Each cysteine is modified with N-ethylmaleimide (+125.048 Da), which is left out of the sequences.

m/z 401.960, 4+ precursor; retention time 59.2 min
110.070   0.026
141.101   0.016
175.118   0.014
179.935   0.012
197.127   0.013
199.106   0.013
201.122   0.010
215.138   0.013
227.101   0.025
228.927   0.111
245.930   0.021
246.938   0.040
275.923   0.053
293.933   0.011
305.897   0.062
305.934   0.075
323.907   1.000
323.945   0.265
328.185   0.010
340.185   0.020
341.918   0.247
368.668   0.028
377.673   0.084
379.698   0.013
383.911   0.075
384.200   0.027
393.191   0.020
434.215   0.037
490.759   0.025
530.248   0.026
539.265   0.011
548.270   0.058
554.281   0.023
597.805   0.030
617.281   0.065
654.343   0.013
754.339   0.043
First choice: APELVDLIHSHSMR, very high, 99%
Formula: C69H113N21O21S
Calculated monoisotopic mass: 1603.8141 Da
Cleavages seen: 11 of 13
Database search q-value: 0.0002
Organism: Rhodotorula toruloides
Observed mass: 1603.811 Da
Fragment ions:
175.12: y(1)
393.19: y(3)
530.25: y(4)
617.28: y(5)
754.34: y(6)
377.67: y(6)^2
434.22: y(7)^2
490.76: y(8)^2
548.27: y(9)^2
597.81: y(10)^2
654.34: y(11)^2
384.20: y(13)^4
368.67: y(6)-18^2
539.27: y(9)-18^2
141.10: a(2)
110.07: immonium H

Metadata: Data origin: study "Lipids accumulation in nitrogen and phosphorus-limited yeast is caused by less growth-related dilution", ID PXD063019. Species in the dataset: Yarrowia lipolytica and Rhodotorula toruloides. Experimental condition: strain: IFO0880; material: cells; method: label-free data-dependent acquisition, Orbitrap Fusion Lumos. The digest was prepared with trypsin. The peptide ions were fragmented by HCD.